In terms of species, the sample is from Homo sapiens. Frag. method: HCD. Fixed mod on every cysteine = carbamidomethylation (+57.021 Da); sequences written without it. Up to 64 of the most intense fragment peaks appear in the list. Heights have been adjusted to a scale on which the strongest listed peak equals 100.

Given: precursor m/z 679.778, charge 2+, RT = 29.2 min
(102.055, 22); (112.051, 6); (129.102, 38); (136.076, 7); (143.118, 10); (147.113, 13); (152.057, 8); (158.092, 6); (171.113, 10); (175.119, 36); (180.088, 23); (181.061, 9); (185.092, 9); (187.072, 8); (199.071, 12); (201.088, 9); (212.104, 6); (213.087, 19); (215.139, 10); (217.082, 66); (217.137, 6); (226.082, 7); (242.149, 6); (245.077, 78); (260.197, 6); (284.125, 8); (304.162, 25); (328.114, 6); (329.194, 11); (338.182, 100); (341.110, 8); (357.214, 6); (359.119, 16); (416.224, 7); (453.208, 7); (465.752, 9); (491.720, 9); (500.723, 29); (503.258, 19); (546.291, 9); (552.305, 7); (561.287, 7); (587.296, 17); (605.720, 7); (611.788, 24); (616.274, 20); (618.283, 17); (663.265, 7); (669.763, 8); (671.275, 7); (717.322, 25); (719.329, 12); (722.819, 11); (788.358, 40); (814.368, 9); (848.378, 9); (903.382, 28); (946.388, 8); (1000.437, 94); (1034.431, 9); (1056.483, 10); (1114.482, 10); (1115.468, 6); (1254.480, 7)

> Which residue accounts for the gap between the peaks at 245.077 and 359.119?
The residue mass of asparagine (N) is 114.043, which matches the gap of 114.042.

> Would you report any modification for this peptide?
No, nothing to report.

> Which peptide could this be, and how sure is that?
DENPDATYDYR
Confidence: 99%

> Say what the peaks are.
338.182 [y2], 1000.437 [y8], 245.077 [b2], 217.082 [a2], 788.358 [y6], 175.119 [y1], 500.723 [y8^2], 903.382 [y7], 717.322 [y5], 102.055 [Imm-E], 616.274 [y4], 213.087 [int(PD)], 359.119 [b3], 1114.482 [y9], 185.092 [int(PD-CO)], 491.720 [y8-H2O^2], 341.110 [b3-H2O], 284.125 [int(PDA)], 187.072 [int(DA)], 453.208 [y3], 663.265 [int(PDATYD)], 136.076 [Imm-Y], 158.092 [y1-NH3], 212.104 [int(NP)]